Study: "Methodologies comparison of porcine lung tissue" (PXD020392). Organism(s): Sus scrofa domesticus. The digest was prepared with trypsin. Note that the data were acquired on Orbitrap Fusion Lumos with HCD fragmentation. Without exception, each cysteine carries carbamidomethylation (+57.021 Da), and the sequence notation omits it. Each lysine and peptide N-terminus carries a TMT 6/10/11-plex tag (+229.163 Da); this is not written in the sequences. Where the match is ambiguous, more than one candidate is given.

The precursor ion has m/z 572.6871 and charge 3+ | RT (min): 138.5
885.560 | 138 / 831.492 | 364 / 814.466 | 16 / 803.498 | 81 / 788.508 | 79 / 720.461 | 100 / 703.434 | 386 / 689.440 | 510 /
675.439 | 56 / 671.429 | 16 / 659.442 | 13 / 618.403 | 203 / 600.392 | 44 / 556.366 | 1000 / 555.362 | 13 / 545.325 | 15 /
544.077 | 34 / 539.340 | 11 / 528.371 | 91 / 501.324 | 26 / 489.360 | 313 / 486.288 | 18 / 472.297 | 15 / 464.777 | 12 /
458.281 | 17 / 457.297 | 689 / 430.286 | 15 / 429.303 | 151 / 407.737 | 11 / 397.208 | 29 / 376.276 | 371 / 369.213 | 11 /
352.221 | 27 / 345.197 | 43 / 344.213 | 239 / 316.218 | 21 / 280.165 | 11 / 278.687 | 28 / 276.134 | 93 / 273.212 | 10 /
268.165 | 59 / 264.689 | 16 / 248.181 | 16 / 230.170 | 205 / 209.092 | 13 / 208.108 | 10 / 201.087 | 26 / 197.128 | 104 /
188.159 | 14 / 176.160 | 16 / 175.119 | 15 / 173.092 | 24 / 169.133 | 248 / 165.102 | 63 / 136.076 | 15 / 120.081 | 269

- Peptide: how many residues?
  11 residues in total.

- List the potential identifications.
  NLVFQPVAELK
Posterior probability: 99%
Next best: none

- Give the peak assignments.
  {"120.081": "imm. F", "169.133": "int(PV-CO)", "173.092": "int(AE-CO)", "197.128": "int(PV)", "201.087": "int(AE)", "230.170": "whole tag", "268.165": "int(PVA)", "276.134": "int(FQ)", "316.218": "a1", "344.213": "b1", "376.276": "y1", "397.208": "int(PVAE)", "429.303": "a2", "457.297": "b2", "489.360": "y2", "528.371": "a3", "539.340": "b3-NH3", "556.366": "b3", "600.392": "y3-H2O", "618.403": "y3", "671.429": "y4-H2O", "675.439": "a4", "689.440": "y4", "703.434": "b4", "788.508": "y5", "803.498": "a5", "814.466": "b5-NH3", "831.492": "b5", "885.560": "y6"}

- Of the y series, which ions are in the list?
  y1, y2, y3, y4, y5 and y6.

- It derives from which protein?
  ATP-dependent 6-phosphofructokinase (A0A8D1ILM2), residues 826 to 836 (not unique: other genes encoding it, 16).

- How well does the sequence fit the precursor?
  Error +0.4 ppm vs. calculated m/z 572.6869.

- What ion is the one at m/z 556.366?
  The annotation at m/z 556.366 is b3, which stands for the first 3 residues (NLV), charge 1+.